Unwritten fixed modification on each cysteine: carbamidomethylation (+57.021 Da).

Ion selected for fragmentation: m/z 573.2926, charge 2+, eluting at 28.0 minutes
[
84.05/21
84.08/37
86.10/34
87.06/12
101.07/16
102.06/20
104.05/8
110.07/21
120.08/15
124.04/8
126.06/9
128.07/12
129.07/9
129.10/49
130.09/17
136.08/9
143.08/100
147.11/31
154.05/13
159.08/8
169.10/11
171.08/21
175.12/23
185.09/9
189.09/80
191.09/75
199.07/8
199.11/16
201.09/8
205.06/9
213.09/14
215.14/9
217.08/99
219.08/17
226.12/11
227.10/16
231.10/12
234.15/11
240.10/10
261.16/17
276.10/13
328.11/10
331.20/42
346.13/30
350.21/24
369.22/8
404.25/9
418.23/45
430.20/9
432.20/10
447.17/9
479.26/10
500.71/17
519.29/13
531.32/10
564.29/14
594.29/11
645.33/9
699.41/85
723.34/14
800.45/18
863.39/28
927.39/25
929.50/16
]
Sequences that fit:
1. SEETPAISPSK (prob. 0.90)
PTMs: none; Monoisotopic mass: 1144.5612 Da; Mass error: +8.3 ppm; Bonds covered: 8 of 10; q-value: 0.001; Neutral mass: 1144.571 Da
Peaks accounted for: 147.11 [y1]; 234.15 [y2]; 331.20 [y3]; 418.23 [y4]; 531.32 [y5]; 699.41 [y7]; 350.21 [y7^2]; 800.45 [y8]; 929.50 [y9]; 217.08 [b2]; 346.13 [b3]; 447.17 [b4]; 129.10 [y1-H2O]; 130.09 [y1-NH3]; 199.07 [b2-H2O]; 328.11 [b3-H2O]; 189.09 [a2]; 564.29 [parent-H2O^2]; 169.10 [int. PA]; 185.09 [int. SP]; 199.11 [int. TP]; 213.09 [int. ET-H2O]; 231.10 [int. ET]; 369.22 [int. PAIS]; 84.05 [imm. E-H2O]; 84.08 [imm. K-NH3]; 86.10 [imm. L/I]; 102.06 [imm. E]

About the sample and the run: Taxonomy: Homo sapiens. Recorded for this sample: time: 7 h; method: label-free. Peptides were produced with trypsin as the protease. Fragmentation was carried out by HCD.